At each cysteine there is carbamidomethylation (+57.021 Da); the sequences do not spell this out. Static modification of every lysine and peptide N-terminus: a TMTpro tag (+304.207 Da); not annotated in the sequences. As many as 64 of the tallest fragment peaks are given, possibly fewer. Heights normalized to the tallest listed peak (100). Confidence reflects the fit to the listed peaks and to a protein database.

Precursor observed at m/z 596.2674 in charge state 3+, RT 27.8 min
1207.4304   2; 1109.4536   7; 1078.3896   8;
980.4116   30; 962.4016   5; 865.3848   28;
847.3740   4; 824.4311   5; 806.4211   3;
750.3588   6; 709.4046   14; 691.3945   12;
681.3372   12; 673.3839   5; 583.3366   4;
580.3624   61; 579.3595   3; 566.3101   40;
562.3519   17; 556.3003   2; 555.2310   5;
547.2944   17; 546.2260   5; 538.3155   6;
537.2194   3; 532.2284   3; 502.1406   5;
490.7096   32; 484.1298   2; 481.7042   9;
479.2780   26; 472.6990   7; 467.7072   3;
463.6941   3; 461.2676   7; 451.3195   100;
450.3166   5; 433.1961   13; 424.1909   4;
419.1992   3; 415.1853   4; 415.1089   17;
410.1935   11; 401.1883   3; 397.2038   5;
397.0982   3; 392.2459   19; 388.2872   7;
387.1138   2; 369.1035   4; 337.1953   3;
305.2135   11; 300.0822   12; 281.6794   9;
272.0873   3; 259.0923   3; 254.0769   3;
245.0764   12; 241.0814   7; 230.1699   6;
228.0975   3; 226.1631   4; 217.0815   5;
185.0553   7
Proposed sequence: SSSDS(+79.97)DDEEK
Confidence: 99%
Molecular formula: C56[13C]14H114N13[15N]4O34P
Monoisotopic mass: 1785.7803 Da
Error: +0.1 ppm
Share of listed intensity explained: 66%
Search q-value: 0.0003
Protein's organism: Homo sapiens
Matched peaks:
| m/z | ion |
|---|---|
| 217.0815 | internal DE-28 |
| 226.1631 | y1(2+) |
| 241.0814 | internal EE-18 |
| 245.0764 | internal DE |
| 259.0923 | internal EE |
| 281.6794 | y2-18(2+) |
| 305.2135 | whole tag |
| 392.2459 | b1 |
| 451.3195 | y1 |
| 461.2676 | b2-18 |
| 479.2780 | b2 |
| 538.3155 | a3 |
| 562.3519 | y2-18 |
| 566.3101 | b3 |
| 580.3624 | y2 |
| 681.3372 | b4 |
| 691.3945 | y3-18 |
| 709.4046 | y3 |
| 750.3588 | b5-98 |
| 806.4211 | y4-18 |
| 824.4311 | y4 |
| 865.3848 | b6-98 |
| 980.4116 | b7-98 |
| 1078.3896 | b7 |
| 1109.4536 | b8-98 |
| 1207.4304 | b8 |

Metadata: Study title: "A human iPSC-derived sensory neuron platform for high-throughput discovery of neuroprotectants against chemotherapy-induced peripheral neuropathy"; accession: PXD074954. The origin of the sample is Homo sapiens. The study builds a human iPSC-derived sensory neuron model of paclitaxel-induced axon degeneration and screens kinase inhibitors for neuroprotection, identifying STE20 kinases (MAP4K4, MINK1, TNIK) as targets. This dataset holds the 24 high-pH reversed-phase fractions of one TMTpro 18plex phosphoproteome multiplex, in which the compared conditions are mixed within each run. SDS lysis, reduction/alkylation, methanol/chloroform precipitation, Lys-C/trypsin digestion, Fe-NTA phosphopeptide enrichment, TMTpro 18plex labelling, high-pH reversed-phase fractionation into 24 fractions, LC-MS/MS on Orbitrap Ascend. Cleaved with trypsin. Run on Orbitrap Ascend, fragmented with HCD.